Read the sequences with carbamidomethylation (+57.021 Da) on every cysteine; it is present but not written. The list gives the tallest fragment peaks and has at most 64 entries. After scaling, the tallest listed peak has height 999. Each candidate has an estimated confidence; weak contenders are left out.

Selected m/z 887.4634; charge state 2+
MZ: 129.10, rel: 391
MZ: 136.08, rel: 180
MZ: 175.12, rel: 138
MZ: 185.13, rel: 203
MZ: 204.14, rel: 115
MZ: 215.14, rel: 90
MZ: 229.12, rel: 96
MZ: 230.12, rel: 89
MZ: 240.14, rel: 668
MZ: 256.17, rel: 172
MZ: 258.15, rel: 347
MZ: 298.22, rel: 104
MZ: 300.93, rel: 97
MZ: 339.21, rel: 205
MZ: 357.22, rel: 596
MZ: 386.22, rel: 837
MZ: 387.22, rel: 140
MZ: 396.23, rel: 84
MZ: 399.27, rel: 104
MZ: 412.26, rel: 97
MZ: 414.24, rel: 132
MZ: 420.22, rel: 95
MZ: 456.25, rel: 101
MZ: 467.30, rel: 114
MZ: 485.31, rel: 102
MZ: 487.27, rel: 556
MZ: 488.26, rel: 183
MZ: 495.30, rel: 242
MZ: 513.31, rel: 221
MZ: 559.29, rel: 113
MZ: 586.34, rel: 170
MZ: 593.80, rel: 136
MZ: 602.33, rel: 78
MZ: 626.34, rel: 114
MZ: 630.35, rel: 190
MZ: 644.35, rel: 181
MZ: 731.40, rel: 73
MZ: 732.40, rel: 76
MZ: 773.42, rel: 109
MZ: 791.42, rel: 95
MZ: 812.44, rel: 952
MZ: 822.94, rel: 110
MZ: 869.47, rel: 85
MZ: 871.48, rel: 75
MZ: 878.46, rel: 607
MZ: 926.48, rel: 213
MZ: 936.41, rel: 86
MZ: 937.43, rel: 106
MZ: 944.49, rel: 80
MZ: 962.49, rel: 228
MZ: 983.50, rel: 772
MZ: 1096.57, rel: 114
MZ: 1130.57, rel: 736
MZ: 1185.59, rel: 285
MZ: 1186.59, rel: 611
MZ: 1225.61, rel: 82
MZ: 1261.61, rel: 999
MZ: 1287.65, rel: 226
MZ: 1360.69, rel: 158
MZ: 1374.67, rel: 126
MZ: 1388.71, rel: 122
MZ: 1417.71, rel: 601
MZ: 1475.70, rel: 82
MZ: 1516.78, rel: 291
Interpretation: EKVGVMFGNPEVTPGGR, 99%
Mods: none; Molecular formula: C77H124N22O24S; Monoisotopic mass: 1772.8880 Da; Precursor error: +13.7 ppm; Explained intensity: 72%; Cleavages seen: 13 of 16; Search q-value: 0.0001; From protein: Protein RecA (recA, A0AAW9K4X1)
Peaks accounted for: y1 = 175.12; internal EV = 229.12; b2-H2O = 240.14; internal VGV = 256.17; b2 = 258.15; b3-H2O = 339.21; b3 = 357.22; y4 = 386.22; b4-H2O = 396.23; b4 = 414.24; a5 = 485.31; y5 = 487.27; b5-H2O = 495.30; b5 = 513.31; y6 = 586.34; b6-H2O = 626.34; b6 = 644.35; b7-H2O = 773.42; b7 = 791.42; y8 = 812.44; y16++ = 822.94; precursor-H2O++ = 878.46; y9 = 926.48; b9-H2O = 944.49; b9 = 962.49; y10 = 983.50; y11 = 1130.57; y12 = 1261.61; b12 = 1287.65; y13 = 1360.69; b13 = 1388.71; y14 = 1417.71; y15 = 1516.78
Probable second peptide in the scan: LAITSTPNQDTPLSEGK (2+, m/z 886.47): b2 = 185.13; y2 = 204.14; b3 = 298.22; y4 = 420.22; y6 = 630.35; y11 = 1185.59

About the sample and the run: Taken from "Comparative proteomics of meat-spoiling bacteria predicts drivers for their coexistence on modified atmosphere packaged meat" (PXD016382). Cells lysed in 8 M urea by bead beating, reduced (DTT), alkylated (chloroacetamide), trypsin digested, desalted; nanoLC C18 50 min gradient on Q Exactive HF-X, DDA, HCD, positive mode, label-free quantification. Conditions of this sample: material: bacterial cells; medium: meat simulation medium; time: exponential growth phase. The proteins had been digested by trypsin. The spectra come from Q Exactive HF-X, and fragmentation was by HCD.